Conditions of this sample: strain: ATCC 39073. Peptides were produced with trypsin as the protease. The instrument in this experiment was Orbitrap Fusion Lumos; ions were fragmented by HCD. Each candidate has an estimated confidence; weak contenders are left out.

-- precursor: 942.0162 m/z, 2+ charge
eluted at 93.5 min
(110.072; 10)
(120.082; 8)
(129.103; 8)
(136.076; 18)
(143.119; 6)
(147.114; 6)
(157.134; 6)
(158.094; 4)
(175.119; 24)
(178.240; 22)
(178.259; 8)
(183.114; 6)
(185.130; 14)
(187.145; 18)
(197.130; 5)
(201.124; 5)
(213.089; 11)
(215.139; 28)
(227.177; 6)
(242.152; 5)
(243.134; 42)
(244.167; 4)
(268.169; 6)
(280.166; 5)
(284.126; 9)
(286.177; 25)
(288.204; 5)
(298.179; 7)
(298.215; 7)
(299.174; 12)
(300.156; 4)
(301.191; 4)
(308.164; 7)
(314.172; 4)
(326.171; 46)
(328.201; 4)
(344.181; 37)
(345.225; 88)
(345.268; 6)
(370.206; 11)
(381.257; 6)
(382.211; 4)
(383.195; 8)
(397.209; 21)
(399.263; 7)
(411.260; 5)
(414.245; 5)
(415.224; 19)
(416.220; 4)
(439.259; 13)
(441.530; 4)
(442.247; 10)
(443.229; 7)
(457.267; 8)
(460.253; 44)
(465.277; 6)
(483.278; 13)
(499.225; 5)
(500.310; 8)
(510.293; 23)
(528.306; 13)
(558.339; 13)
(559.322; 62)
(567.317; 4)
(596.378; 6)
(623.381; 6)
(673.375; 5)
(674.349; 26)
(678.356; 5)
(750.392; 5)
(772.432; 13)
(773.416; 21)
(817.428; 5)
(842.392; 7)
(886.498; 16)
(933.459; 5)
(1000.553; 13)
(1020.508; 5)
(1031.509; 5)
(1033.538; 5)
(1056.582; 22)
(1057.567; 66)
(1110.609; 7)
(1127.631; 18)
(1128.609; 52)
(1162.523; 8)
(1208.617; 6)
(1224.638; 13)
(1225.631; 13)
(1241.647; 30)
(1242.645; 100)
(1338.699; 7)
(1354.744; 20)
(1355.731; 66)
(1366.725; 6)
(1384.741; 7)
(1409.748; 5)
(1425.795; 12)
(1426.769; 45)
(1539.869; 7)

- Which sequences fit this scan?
  * LETLALNAGNIVDVN[+0.9840]GLR	high, 99%

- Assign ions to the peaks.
  LA-CO internal at 157.134 | y1-NH3 at 158.094 | y1 at 175.119 | LA internal at 185.130 | a2 at 215.139 | b2 at 243.134 | TLA-H2O internal at 268.169 | TLA internal at 286.177 | y2 at 288.204 | LAL internal at 298.215 | ALN internal at 299.174 | VDV internal at 314.172 | b3-H2O at 326.171 | y3-NH3 at 328.201 | b3 at 344.181 | y3 at 345.225 | ALNA internal at 370.206 | TLAL internal at 399.263 | b4-H2O at 439.259 | y4-NH3 at 443.229 | b4 at 457.267 | y4 at 460.253 | a5 at 500.310 | b5-H2O at 510.293 | b5 at 528.306 | y5 at 559.322 | b6-H2O at 623.381 | y6 at 674.349 | y7 at 773.416 | y8 at 886.498 | y9 at 1000.553 | y10 at 1057.567 | b11 at 1110.609 | y11 at 1128.609 | y12-H2O at 1224.638 | y12-NH3 at 1225.631 | y12 at 1242.645 | y13-NH3 at 1338.699 | y13 at 1355.731 | y14-NH3 at 1409.748 | y14 at 1426.769 | y15 at 1539.869

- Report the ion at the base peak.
  m/z 1242.645 is identified as y12, representing the last 12 residues (NAGNIVDVNGLR), charge 1+.

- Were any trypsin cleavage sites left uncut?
  The peptide contains none.

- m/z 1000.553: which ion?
  You are looking at y9 at m/z 1000.553, which corresponds to the last 9 residues (NIVDVNGLR), charge 1+.

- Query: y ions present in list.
  y1, y2, y3, y4, y5, y6, y7, y8, y9, y10, y11, y12, y13, y14 and y15.